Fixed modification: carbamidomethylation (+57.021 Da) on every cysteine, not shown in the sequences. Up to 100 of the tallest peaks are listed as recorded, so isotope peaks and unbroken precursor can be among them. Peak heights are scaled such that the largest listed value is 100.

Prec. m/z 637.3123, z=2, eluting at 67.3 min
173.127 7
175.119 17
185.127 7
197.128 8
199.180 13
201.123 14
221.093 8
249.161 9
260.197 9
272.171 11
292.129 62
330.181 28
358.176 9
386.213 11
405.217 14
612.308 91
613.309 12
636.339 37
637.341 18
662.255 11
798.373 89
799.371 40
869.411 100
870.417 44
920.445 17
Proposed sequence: AGYLAGEPENPR [0.99]
Monoisotopic mass: 1272.6099 Da
Matched intensity: 74%
Bonds covered: 7 of 11
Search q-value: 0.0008
Measured neutral mass: 1272.610 Da
Termini: one end was not made by the enzyme
Explained peaks: 175.119 y1, 185.127 int LA, 221.093 int GY, 272.171 y2, 292.129 b3, 386.213 y3, 405.217 b4, 612.308 y5, 613.309 y5 isotope, 798.373 y7, 799.371 y7 isotope, 869.411 y8, 870.417 y8 isotope

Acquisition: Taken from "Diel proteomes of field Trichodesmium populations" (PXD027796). Conditions of this sample: organism: Trichodesmium; material: colonies of mixed morphology; setting: open ocean surface, subtropical Atlantic; extract: SDS protein extract, tryptic digest. Proteolytic enzyme: trypsin. Data were collected on Q Exactive HF.